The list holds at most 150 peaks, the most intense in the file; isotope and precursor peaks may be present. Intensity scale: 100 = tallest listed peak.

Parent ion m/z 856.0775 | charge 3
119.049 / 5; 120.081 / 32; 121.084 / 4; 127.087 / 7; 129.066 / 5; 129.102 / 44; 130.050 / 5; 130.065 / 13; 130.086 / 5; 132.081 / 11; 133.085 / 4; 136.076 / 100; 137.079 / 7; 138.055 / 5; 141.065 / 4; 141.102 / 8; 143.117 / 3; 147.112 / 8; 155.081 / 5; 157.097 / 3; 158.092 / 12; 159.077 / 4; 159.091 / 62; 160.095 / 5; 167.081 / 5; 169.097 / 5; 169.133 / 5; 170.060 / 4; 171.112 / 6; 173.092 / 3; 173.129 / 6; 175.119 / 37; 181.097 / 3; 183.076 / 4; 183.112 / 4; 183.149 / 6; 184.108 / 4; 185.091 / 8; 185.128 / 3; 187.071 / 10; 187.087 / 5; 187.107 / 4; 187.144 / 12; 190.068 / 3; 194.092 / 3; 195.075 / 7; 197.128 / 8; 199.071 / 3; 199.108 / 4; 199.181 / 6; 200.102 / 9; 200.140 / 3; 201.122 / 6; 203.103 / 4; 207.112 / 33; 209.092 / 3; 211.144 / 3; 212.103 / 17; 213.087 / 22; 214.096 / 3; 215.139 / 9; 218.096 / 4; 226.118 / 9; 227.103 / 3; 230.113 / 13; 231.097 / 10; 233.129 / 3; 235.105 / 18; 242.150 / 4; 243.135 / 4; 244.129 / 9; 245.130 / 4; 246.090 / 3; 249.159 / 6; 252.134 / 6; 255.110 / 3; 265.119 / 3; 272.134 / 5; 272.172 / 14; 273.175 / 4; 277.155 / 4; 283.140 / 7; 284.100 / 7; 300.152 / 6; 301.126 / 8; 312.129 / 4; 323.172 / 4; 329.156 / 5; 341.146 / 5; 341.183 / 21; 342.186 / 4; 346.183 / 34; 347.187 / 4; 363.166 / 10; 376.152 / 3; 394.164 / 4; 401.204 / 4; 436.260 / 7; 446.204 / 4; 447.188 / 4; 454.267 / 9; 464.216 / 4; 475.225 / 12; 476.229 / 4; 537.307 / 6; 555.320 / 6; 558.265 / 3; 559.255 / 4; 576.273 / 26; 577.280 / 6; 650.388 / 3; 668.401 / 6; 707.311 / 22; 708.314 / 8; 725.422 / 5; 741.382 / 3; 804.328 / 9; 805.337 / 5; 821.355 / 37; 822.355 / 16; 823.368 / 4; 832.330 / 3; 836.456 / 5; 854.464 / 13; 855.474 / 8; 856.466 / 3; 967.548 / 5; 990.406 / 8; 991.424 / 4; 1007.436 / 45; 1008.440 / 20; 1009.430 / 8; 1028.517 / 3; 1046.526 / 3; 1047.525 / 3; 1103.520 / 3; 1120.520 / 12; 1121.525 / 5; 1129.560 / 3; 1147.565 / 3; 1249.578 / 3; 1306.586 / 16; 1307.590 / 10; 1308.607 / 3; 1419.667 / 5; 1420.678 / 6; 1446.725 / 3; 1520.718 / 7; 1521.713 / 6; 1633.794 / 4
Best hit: YAQTEPDKLTLGEIWNMTEGNR
Certainty: very high, 99%
Mods: none
Precursor error: -2.4 ppm
Share of listed intensity explained: 64%
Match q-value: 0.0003
Neutral mass: 2565.211 Da
Order not shown by the fragments: Y1-A2, E5-K8, G12-E13, G20-N21
Peak annotations: 175.119 y1, 346.183 y3, 475.225 y4, 576.273 y5, 707.311 y6, 821.355 y7, 1007.436 y8, 1120.520 y9, 1306.586 y11, 1419.667 y12, 1520.718 y13, 1633.794 y14, 235.105 b2, 363.166 b3, 464.216 b4, 1147.565 b10, 158.092 y1-NH3, 272.134 y2-NH3, 329.156 y3-NH3, 558.265 y5-H2O, 804.328 y7-NH3, 990.406 y8-NH3, 446.204 b4-H2O, 447.188 b4-NH3, 1129.560 b10-H2O, 207.112 a2, 143.117 internal-LG-CO, 159.077 internal-GE-CO, 171.112 internal-LG, 185.091 internal-PD-CO, 187.071 internal-GE, 187.144 internal-LT-CO, 197.128 internal-LT-H2O, 199.108 internal-EP-CO, 200.102 internal-AQ, 203.103 internal-TE-CO, 209.092 internal-EP-H2O, 212.103 internal-QT-H2O, 213.087 internal-PD, 215.139 internal-LT, 218.096 internal-NM-CO, 227.103 internal-EP, 230.113 internal-QT, 231.097 internal-TE, 243.135 internal-EI, 244.129 internal-DK, 246.090 internal-NM, 300.152 internal-LGE, 341.183 internal-PDK, 401.204 internal-TLGE, 454.267 internal-PDKL, 668.401 internal-PDKLTL, 136.076 Y immonium, 159.091 W immonium, 137.079 Y immonium M+1, 160.095 W immonium M+1, 342.186 internal-PDK M+1, 347.187 y3 M+1, 476.229 y4 M+1, 577.280 y5 M+1, 708.314 y6 M+1, 805.337 y7-NH3 M+1, 822.355 y7 M+1, 1008.440 y8 M+1, 1121.525 y9 M+1, 1307.590 y11 M+1, 1420.678 y12 M+1, 1521.713 y13 M+1

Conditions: Enzyme: trypsin. Fragmentation mode: HCD.